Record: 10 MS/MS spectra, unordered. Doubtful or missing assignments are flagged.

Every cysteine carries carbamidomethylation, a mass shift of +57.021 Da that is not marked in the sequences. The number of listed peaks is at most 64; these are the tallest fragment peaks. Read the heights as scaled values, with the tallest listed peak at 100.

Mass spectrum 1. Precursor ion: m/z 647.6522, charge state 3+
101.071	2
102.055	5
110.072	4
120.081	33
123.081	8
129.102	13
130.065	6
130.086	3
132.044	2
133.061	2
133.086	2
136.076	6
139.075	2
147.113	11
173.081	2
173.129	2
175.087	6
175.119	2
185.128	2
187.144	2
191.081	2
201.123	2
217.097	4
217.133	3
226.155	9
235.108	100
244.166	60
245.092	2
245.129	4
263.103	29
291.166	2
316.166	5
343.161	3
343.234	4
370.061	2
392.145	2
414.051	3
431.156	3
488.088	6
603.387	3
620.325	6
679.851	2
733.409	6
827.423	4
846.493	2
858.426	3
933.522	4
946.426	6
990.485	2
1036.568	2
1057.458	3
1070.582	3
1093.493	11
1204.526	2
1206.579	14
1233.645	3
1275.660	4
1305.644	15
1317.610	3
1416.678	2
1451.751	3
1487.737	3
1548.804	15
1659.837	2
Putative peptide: DFEPFAYHCAVFLVPK as its M+1 isotope, 99%
Interpreted peaks:
102.055  E immonium
110.072  H immonium
120.081  F immonium
129.102  y1-H2O
130.086  y1-NH3
136.076  Y immonium
147.113  y1
217.133  int. PF-CO
226.155  y2-H2O
235.108  a2
244.166  y2
245.092  b2-H2O
245.129  int. PF
263.103  b2
316.166  int. PFA
343.234  y3
392.145  b3
603.387  y5
933.522  y8
1070.582  y9
1233.645  y10
1451.751  y12
1548.804  y13
1659.837  y14-H2O

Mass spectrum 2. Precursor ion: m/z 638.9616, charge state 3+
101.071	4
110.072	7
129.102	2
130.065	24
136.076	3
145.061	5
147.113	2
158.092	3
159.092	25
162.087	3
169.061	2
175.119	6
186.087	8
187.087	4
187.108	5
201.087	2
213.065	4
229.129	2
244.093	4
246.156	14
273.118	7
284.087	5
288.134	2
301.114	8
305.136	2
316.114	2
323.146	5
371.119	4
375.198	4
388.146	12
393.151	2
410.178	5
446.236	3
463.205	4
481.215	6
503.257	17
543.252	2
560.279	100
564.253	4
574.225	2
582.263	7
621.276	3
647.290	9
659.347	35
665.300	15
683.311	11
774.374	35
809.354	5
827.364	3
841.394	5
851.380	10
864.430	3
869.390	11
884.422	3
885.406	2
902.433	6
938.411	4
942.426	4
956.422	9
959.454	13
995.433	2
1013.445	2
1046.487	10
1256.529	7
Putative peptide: NAHSATTWSGQDVGGAEAR, 75%
Interpreted peaks:
101.071  Q immonium
110.072  H immonium
145.061  int. SG
158.092  a2
159.092  W immonium
169.061  b2-NH3
175.119  y1
186.087  b2
201.087  int. AE
229.129  y2-NH3
244.093  int. QD
246.156  y2
273.118  int. SGQ
288.134  int. TW
301.114  int. GQD
305.136  b3-H2O
323.146  b3
375.198  y3
388.146  int. SGQD
393.151  b4-NH3
410.178  b4
446.236  y4
463.205  b5-H2O
481.215  b5
503.257  y5
543.252  y6-NH3
560.279  y6
564.253  b6-H2O
582.263  b6
659.347  y7
665.300  b7-H2O
683.311  b7
774.374  y8
841.394  a8
851.380  b8-H2O
869.390  b8
884.422  y9-H2O
885.406  y9-NH3
902.433  y9
938.411  b9-H2O
942.426  y10-NH3
956.422  b9
959.454  y10
995.433  b10-H2O
1013.445  b10
1046.487  y11
1256.529  b12

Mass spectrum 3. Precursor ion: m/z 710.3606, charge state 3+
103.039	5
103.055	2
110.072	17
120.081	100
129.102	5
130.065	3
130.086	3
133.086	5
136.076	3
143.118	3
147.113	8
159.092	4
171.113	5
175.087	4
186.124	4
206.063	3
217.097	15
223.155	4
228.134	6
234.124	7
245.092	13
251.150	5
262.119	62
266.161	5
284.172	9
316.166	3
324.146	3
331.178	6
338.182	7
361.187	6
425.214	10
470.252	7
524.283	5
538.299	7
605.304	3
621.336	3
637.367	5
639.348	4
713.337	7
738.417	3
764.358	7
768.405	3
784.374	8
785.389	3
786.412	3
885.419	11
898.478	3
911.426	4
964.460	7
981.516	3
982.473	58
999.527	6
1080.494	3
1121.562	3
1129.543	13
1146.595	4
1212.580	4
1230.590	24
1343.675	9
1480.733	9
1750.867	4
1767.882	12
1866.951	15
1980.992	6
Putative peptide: FNVSSLHITFPTANEWHK as its M+1 isotope, 99%
Interpreted peaks:
110.072  H immonium
120.081  F immonium
129.102  y1-H2O
130.086  y1-NH3
147.113  y1
159.092  W immonium
223.155  int. LH-CO
234.124  a2
245.092  b2-NH3
251.150  int. LH
262.119  b2
266.161  y2-H2O
284.172  y2
324.146  int. WH
338.182  int. SLH
361.187  b3
425.214  int. SSLH
470.252  y3
713.337  y5
784.374  y6
785.389  b7
885.419  y7
898.478  b8
964.460  y8-H2O
981.516  b9-H2O
982.473  y8
999.527  b9
1129.543  y9
1146.595  b10
1212.580  y10-H2O
1230.590  y10
1343.675  y11
1480.733  y12
1750.867  y15-NH3
1767.882  y15
1866.951  y16
1980.992  y17

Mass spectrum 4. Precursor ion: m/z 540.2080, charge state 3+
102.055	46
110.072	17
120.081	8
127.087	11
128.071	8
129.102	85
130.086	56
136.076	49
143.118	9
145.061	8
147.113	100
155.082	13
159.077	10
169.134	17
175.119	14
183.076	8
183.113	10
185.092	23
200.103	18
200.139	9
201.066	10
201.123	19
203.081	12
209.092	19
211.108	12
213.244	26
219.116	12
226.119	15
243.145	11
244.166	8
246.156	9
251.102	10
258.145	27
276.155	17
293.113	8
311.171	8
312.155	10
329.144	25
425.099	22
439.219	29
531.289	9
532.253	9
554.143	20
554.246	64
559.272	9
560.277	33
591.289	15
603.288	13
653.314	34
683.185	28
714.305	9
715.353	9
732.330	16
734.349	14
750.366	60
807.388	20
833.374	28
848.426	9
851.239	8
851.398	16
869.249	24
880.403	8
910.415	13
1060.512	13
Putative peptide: NKEEEEGPVDYEK, carrying an iron(III) ion in place of three protons (+52.911 Da) at an undetermined site, 90%
Interpreted peaks:
102.055  E immonium
127.087  int. GP-CO
129.102  y1-H2O
130.086  y1-NH3
136.076  Y immonium
147.113  y1
155.082  int. GP
211.108  y3-H2O++
226.119  b2-NH3
243.145  b2
258.145  y2-H2O
276.155  y2
293.113  int. YE
312.155  int. PVD
425.099  b3
439.219  y3
554.143  b4
554.246  y4
653.314  y5
683.185  b5
750.366  y6
807.388  y7
851.239  b7-H2O
869.249  b7

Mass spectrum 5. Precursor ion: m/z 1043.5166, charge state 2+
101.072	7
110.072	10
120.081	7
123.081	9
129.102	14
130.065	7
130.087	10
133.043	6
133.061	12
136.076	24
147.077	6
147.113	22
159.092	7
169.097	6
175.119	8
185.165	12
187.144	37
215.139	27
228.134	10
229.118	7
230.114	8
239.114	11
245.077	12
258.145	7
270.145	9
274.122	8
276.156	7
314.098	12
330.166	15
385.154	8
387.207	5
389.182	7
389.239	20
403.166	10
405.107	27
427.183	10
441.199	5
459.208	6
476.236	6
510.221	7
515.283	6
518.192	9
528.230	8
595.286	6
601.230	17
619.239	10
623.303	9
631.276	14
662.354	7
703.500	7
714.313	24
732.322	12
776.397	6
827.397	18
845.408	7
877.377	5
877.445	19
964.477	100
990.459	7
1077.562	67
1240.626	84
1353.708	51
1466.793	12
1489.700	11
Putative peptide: TIDECILYISTNCILEK as its M+1 isotope, 99%
Interpreted peaks:
129.102  y1-H2O
130.087  y1-NH3
133.043  C(cam) immonium
136.076  Y immonium
147.113  y1
187.144  a2
215.139  b2
229.118  int. ID
245.077  int. DE
258.145  y2-H2O
274.122  int. CI
276.156  y2
330.166  b3
385.154  int. ECI-H2O
387.207  int. CIL
389.239  y3
403.166  int. ECI
405.107  int. DEC
441.199  b4-H2O
459.208  b4
518.192  int. IDEC
601.230  b5-H2O
619.239  b5
662.354  y5
714.313  b6-H2O
732.322  b6
776.397  y6
827.397  b7-H2O
845.408  b7
877.445  y7
964.477  y8
990.459  b8-H2O
1077.562  y9
1240.626  y10
1353.708  y11
1466.793  y12

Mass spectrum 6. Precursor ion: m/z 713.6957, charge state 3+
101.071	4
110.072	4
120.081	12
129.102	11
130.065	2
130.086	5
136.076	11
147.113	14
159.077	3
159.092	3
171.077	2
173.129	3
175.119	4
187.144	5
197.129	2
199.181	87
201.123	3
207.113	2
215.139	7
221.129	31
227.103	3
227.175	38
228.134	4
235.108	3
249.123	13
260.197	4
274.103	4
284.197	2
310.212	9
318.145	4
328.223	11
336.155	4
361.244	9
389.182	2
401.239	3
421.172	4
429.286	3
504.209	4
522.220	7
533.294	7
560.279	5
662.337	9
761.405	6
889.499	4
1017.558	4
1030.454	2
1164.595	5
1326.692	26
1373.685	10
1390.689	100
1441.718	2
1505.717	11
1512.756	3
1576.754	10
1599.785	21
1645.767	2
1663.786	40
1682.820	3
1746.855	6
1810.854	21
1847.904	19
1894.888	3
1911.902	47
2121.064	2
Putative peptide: LITFSADPEM[Oxidation]QKVEGDTLK as its M+1 isotope, 99%
Interpreted peaks:
101.071  Q immonium
120.081  F immonium
129.102  y1-H2O
130.086  y1-NH3
147.113  y1
159.077  int. SA
187.144  int. IT-CO
197.129  int. IT-H2O
199.181  a2
207.113  int. FS-CO
215.139  int. IT
221.129  int. TF-CO
227.103  int. PE
227.175  b2
235.108  int. FS
249.123  int. TF
260.197  y2
274.103  int. SAD
310.212  b3-H2O
318.145  int. TFS-H2O
328.223  b3
336.155  int. TFS
361.244  y3
421.172  int. FSAD
533.294  y5
662.337  y6
761.405  y7
889.499  y8
1017.558  y9
1164.595  y10
1326.692  y12-CH4SO
1390.689  y12
1441.718  y13-CH4SO
1505.717  y13
1512.756  y14-CH4SO
1576.754  y14
1599.785  y15-CH4SO
1645.767  b15-NH3
1663.786  y15
1746.855  y16-CH4SO
1810.854  y16
1847.904  y17-CH4SO
1894.888  y17-NH3
1911.902  y17

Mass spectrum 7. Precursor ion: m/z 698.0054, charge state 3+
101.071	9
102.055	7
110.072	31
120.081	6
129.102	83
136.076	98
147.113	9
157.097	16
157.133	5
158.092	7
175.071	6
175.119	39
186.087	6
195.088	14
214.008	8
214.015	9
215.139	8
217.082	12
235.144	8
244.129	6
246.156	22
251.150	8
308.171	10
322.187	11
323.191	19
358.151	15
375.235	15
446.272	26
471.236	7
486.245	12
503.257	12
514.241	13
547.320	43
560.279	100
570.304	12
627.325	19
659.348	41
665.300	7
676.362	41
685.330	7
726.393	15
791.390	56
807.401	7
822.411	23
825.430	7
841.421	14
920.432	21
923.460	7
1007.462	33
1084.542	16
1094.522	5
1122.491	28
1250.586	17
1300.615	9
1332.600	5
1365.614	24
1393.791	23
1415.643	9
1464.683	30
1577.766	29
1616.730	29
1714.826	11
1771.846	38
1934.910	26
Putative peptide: GVYGHLVDKDSEDETATVR as its M+1 isotope, 99%
Interpreted peaks:
102.055  E immonium
110.072  H immonium
129.102  a2
136.076  Y immonium
157.097  b2
158.092  y1-NH3
175.119  y1
195.088  int. GH
217.082  int. SE
244.129  int. DK
251.150  int. HL
308.171  int. GHL
358.151  int. YGH
375.235  y3
446.272  y4
471.236  int. YGHL
486.245  a5
514.241  b5
547.320  y5
627.325  b6
676.362  y6
726.393  b7
791.390  y7
841.421  b8
920.432  y8
1007.462  y9
1084.542  b10
1122.491  y10
1250.586  y11
1300.615  b12
1365.614  y12
1415.643  b13
1464.683  y13
1577.766  y14
1714.826  y15
1771.846  y16
1934.910  y17

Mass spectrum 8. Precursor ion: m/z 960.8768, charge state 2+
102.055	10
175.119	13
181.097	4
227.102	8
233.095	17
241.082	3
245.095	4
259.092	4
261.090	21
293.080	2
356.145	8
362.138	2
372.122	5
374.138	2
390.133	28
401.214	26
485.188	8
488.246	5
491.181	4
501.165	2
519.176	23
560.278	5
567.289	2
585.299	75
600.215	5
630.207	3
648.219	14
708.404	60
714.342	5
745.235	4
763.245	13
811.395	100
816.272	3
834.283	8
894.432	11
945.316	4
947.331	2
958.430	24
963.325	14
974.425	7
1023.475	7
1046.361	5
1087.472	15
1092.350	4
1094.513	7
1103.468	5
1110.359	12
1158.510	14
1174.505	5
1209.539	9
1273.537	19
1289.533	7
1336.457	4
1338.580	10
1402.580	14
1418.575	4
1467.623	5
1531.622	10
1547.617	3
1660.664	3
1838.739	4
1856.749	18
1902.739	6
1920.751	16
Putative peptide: M[Oxidation]PEEEDAEM[Dioxidation]PEPSPER, 85%
Precursor mass error: -0.5 ppm
Interpreted peaks:
102.055  E immonium
175.119  y1
181.097  b2-CH4SO
245.095  b2
356.145  int. PEE
372.122  int. EM[Dioxidation]P-H2O
374.138  b3
390.133  int. EM[Dioxidation]P
401.214  y3
485.188  int. PEEE
488.246  y4
519.176  int. EM[Dioxidation]PE
567.289  y5-H2O
585.299  y5
600.215  int. PEEED
714.342  y6
811.395  y7
947.331  b8
974.425  y8
1046.361  b9-CH4SO
1092.350  b9-H2O
1103.468  y9
1110.359  b9
1174.505  y10
1289.533  y11
1336.457  b11
1418.575  y12
1547.617  y13
1920.751  precursor

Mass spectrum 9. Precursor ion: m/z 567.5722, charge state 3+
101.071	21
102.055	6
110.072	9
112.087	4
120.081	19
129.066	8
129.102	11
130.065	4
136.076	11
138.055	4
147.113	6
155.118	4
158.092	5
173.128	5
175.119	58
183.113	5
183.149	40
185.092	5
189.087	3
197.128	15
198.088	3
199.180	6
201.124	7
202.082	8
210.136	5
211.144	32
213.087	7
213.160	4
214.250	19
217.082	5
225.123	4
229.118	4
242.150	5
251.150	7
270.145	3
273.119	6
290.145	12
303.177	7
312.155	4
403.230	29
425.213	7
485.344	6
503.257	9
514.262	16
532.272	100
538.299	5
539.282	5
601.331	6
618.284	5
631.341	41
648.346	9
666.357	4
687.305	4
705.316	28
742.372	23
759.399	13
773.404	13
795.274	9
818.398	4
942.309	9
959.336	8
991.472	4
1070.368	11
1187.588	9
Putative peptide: LPLSESDM[Oxidation]QVELDR with an iron(III) ion in place of three protons (+52.911 Da); the site is not settled, 90%
Interpreted peaks:
101.071  Q immonium
102.055  E immonium
112.087  R-NH3 immonium
158.092  y1-NH3
173.128  int. LS-CO
175.119  y1
183.113  int. LS-H2O
183.149  a2
201.124  int. LS
211.144  b2
229.118  int. VE
273.119  y2-NH3
290.145  y2
403.230  y3
514.262  y4-H2O
532.272  y4
631.341  y5
742.372  y6-NH3
759.399  y6
795.274  b7
942.309  b8
1070.368  b9

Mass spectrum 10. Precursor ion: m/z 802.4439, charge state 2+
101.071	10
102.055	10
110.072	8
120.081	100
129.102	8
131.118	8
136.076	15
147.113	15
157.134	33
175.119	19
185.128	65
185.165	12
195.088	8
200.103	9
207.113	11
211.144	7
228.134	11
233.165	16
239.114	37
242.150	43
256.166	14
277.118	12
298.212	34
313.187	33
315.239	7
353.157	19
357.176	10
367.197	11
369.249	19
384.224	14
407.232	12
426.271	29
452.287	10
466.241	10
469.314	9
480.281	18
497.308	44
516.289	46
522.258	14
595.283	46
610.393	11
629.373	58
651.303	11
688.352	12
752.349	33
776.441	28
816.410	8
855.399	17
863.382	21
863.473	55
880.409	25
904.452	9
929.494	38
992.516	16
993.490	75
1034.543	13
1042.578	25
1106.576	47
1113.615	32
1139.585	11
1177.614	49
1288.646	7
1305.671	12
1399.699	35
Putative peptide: VLNGLLLTGNQDFAK as its M+1 isotope, 65%
Interpreted peaks:
101.071  Q immonium
120.081  F immonium
129.102  y1-H2O
147.113  y1
185.165  a2
367.197  b4-NH3
384.224  b4
469.314  a5
480.281  b5-NH3
497.308  b5
610.393  b6
863.382  y8-NH3
880.409  y8
993.490  y9
1106.576  y10

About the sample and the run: Material from Nicotiana benthamiana was analysed. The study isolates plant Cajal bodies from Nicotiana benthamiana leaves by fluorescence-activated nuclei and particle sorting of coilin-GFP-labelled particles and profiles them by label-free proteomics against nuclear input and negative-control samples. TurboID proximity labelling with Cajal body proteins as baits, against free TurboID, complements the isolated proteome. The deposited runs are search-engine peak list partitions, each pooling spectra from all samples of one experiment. The protein sample was treated with trypsin for digestion. Peaks come from MaxQuant's processed lists, in which most multiply charged fragments are given as 1+.